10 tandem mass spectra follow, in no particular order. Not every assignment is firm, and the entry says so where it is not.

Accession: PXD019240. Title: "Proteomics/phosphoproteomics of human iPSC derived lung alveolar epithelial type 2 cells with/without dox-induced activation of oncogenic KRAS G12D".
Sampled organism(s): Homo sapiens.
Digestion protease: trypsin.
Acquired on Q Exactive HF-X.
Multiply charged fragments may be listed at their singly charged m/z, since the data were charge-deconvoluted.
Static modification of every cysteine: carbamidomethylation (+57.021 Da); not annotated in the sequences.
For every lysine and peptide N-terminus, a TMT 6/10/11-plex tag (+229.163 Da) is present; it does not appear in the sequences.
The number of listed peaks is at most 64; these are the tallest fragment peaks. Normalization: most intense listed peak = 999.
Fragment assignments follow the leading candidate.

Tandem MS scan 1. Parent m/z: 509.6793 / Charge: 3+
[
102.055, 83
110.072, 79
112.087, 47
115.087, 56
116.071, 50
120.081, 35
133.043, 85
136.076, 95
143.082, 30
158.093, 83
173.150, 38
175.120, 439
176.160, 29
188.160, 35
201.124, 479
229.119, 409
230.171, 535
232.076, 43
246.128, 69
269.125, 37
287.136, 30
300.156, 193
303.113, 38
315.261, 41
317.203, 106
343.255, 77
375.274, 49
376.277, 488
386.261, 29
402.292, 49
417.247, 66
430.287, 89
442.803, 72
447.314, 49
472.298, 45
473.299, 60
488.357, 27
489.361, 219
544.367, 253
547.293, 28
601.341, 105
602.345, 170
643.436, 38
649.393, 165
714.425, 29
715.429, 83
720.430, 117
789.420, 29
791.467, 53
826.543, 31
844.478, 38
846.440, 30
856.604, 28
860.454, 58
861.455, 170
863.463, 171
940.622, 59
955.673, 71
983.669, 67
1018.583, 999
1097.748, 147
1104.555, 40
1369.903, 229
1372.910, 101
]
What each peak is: 230.17: intact tag, 376.28: y1, 544.37: y3, 1097.75: y6, 317.20: b1, 430.29: b2, 442.80: b4^2, 955.67: a5, 983.67: b5, 447.31: y2, 402.29: a2, 643.44: y4
Ranking:
1) SLPKVPAK (high, 95%)
Modified residues: only the fixed ones
Molecular formula: C63[13C]12H130N13[15N]3O16
Monoisotopic mass: 1526.0164 Da
Residues whose order the peaks leave open: P3-K4

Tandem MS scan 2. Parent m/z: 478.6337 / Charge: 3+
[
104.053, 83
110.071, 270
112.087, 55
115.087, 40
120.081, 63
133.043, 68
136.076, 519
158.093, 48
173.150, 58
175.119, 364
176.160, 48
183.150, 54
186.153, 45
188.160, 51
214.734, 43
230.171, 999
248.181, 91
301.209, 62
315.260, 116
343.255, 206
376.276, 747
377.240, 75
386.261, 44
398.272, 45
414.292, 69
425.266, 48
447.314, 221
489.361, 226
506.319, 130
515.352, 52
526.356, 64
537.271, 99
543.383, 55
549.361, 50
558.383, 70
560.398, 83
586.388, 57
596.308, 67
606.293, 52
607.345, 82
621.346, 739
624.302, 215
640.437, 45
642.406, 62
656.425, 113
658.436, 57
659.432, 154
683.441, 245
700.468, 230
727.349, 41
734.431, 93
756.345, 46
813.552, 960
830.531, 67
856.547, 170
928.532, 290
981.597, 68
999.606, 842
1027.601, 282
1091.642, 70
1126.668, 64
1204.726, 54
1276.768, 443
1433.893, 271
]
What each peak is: 230.17: intact tag, 813.55: y5, 621.35: b3, 136.08: Y immonium, 175.12: y1, 1433.89: p, 683.44: y4-NH3, 700.47: y4, 343.26: b1, 506.32: b2, 315.26: a1, 734.43: b4, 1091.64: y7, 526.36: int. PAK, 586.39: y3-NH3, 112.09: R-NH3 immonium, 515.35: y2-NH3, 158.09: y1-NH3
Ranking:
1) LYDLPAKR (high, 85%)
Modified residues: only the fixed ones
Molecular formula: C61[13C]8H114N14[15N]2O16
Monoisotopic mass: 1432.8808 Da
Residues whose order the peaks leave open: P5-K7

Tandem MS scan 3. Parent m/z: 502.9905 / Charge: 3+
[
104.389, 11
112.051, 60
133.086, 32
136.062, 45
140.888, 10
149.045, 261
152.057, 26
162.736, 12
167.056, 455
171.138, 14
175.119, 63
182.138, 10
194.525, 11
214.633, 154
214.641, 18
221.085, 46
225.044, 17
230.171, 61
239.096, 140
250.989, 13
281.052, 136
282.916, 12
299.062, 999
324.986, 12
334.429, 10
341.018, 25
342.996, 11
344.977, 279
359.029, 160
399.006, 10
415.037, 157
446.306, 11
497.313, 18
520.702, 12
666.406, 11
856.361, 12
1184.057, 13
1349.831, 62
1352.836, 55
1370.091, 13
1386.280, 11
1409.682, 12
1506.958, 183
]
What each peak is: none made
Ranking: no confident match

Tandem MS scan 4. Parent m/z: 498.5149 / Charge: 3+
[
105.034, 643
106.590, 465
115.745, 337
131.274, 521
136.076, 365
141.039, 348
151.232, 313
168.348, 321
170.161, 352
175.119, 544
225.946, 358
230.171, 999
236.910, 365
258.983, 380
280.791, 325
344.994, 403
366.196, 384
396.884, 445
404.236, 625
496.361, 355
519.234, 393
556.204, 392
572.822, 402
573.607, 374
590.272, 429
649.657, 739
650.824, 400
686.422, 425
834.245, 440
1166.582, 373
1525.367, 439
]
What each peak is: none made
Ranking: none found

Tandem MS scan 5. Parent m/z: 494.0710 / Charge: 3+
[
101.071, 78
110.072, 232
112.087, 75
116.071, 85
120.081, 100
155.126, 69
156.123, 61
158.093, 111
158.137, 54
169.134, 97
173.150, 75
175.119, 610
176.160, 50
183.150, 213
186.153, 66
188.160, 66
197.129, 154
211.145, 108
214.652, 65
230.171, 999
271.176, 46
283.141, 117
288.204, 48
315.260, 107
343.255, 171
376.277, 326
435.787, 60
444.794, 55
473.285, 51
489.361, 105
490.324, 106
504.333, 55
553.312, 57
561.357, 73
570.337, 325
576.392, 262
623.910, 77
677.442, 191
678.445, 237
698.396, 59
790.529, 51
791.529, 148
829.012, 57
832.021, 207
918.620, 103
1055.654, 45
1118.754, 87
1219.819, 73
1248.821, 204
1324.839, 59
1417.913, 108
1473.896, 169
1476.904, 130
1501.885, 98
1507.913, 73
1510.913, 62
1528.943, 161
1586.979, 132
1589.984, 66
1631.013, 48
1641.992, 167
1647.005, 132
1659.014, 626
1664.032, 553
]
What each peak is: none made
Ranking: unidentified

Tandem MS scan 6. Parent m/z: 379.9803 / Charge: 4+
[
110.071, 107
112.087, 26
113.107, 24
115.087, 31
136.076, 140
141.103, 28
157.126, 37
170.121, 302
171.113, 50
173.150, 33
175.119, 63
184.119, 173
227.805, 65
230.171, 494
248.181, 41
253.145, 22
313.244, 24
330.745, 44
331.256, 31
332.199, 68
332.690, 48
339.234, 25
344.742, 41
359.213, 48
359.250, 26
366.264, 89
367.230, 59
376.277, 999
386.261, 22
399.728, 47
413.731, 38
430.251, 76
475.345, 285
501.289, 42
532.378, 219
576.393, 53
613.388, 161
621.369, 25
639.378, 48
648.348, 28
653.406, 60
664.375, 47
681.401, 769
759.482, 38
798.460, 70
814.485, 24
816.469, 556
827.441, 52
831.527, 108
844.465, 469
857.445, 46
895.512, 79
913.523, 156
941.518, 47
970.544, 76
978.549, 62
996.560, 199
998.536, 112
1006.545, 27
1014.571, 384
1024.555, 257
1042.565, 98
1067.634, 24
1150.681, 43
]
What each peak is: 376.28: y1, 681.40: b4, 816.47: a5, 230.17: intact tag, 844.47: b5, 1014.57: a7, 475.35: y2, 1024.56: b7-H2O, 184.12: b1^2, 913.52: a6, 136.08: Y immonium, 110.07: H immonium, 1042.57: b7, 332.20: b4-H2O^2, 227.81: b4^3, 653.41: a4, 367.23: b1, 576.39: y3, 827.44: b5-NH3, 332.69: b4-NH3^2, 941.52: b6, 664.38: b4-NH3, 1150.68: y8, 413.73: b5-H2O^2, 359.25: y1-NH3, 112.09: R-NH3 immonium, 339.23: a1
Ranking:
1) HGTRYPTVK (high, 90%)
Modified residues: only the fixed ones
Molecular formula: C63[13C]8H115N17[15N]2O17
Monoisotopic mass: 1515.8927 Da
Residues whose order the peaks leave open: G2-R4

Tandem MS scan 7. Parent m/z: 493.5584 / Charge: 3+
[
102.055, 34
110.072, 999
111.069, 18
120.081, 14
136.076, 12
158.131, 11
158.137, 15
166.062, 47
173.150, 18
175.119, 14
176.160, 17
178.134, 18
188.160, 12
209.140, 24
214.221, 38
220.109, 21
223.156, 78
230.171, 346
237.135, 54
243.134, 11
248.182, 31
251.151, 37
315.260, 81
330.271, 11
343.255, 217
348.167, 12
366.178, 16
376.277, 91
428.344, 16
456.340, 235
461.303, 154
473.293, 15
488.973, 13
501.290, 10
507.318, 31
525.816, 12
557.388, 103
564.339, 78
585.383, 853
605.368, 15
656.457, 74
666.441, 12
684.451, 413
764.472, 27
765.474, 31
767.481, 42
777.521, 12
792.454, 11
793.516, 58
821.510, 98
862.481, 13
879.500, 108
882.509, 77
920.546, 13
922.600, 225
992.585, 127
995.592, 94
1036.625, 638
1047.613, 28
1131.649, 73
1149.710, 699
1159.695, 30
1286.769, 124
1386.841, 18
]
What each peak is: none made
Ranking: unknown

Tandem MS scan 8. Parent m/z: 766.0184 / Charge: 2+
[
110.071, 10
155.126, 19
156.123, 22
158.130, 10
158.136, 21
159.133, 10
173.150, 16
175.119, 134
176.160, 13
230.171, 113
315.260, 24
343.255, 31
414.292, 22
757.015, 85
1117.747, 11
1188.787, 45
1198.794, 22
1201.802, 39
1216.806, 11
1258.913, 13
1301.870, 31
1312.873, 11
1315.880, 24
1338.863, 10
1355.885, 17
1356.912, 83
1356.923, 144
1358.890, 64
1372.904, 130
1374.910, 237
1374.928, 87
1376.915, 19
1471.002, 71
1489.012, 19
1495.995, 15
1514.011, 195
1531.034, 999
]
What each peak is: none made
Ranking: unidentified

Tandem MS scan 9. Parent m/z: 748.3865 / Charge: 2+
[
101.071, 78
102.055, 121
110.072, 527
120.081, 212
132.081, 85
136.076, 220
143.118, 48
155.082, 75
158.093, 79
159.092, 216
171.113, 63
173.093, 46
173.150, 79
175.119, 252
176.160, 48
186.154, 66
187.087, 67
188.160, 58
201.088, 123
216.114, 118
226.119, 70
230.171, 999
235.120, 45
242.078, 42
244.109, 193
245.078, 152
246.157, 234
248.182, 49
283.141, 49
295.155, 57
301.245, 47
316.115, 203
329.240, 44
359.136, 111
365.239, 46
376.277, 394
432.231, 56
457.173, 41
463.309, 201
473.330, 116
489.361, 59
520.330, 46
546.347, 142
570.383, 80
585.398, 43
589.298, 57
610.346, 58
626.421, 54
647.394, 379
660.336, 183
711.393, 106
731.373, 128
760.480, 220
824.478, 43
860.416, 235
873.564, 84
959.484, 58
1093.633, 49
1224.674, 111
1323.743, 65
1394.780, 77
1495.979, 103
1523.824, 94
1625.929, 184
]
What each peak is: none made
Ranking: unidentified

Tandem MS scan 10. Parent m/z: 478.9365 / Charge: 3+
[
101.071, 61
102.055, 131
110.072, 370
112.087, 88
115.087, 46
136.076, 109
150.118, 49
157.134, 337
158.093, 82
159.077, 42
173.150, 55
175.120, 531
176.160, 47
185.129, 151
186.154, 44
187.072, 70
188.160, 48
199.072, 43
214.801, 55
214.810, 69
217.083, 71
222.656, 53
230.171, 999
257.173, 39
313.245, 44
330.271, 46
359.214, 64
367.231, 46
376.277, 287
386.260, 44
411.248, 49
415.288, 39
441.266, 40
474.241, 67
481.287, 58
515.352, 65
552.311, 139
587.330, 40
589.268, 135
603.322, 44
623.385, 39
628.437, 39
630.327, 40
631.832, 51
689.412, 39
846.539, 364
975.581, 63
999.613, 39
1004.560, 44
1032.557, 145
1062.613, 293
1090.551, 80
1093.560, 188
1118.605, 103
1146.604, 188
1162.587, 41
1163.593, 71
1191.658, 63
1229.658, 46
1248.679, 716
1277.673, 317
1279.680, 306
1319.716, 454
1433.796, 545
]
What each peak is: 230.17: intact tag, 175.12: y1, 846.54: y5, 589.27: b3, 102.06: E immonium, 112.09: R-NH3 immonium, 158.09: y1-NH3, 474.24: b2, 359.21: b1, 481.29: y6^2
Ranking:
1) EDDSKNLR (low, 55%)